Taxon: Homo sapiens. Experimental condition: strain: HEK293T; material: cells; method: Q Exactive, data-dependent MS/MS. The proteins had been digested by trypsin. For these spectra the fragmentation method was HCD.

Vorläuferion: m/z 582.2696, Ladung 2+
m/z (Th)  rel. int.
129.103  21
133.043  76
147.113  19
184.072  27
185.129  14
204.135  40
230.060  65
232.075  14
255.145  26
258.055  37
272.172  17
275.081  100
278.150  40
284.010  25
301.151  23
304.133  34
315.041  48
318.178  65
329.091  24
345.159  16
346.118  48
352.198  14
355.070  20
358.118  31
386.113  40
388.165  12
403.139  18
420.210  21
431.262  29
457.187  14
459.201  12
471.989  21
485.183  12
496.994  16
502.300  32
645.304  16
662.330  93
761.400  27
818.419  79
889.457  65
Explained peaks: 147.113: y1 +K, 204.135: y2 +G, 318.178: y3 +N, 431.262: y4 +L, 502.300: y5 +A, 662.330: y6 +C[Carbamidomethyl], 761.400: y7 +V, 818.419: y8 +G, 889.457: y9 +A, 275.081: b2 +C[Carbamidomethyl]N, 346.118: b3 +A, 403.139: b4 +G, 129.103: y1-18, 301.151: y3-17, 645.304: y6-17, 258.055: b2-17, 329.091: b3-17, 386.113: b4-17, 485.183: b5-17, 133.043: a1, 185.129: internal-AL, 232.075: internal-C[Carbamidomethyl]A, 345.159: internal-C[Carbamidomethyl]AL, 388.165: internal-AGVC[Carbamidomethyl], 459.201: internal-C[Carbamidomethyl]ALN
Proposed peptide: C[Carbamidomethyl]NAGVC[Carbamidomethyl]ALNGK, confident
Monoisotopic mass: 1162.5223 Da
Precursor error: +2.0 ppm
Organism: Homo sapiens
Measured neutral mass: 1162.525 Da